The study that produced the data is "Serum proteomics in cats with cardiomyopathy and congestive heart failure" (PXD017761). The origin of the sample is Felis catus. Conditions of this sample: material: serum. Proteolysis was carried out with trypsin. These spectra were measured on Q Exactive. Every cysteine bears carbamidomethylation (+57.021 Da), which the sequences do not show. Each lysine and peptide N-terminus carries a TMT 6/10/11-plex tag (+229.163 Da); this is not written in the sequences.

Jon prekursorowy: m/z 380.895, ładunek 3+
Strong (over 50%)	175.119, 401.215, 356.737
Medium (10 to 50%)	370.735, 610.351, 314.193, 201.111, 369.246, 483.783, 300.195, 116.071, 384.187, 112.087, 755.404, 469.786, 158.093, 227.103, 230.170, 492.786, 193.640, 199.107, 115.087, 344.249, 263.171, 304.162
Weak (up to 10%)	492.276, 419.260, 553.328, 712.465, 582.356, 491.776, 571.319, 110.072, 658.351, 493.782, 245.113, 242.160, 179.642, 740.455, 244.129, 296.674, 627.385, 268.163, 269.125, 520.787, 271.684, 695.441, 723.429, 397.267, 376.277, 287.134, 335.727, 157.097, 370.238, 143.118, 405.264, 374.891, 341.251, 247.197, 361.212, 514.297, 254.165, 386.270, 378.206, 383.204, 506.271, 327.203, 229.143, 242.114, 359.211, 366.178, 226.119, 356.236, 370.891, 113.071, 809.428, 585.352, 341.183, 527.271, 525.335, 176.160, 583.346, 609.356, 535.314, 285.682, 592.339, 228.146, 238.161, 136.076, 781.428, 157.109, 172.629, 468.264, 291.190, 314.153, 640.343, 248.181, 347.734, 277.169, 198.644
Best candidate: unassigned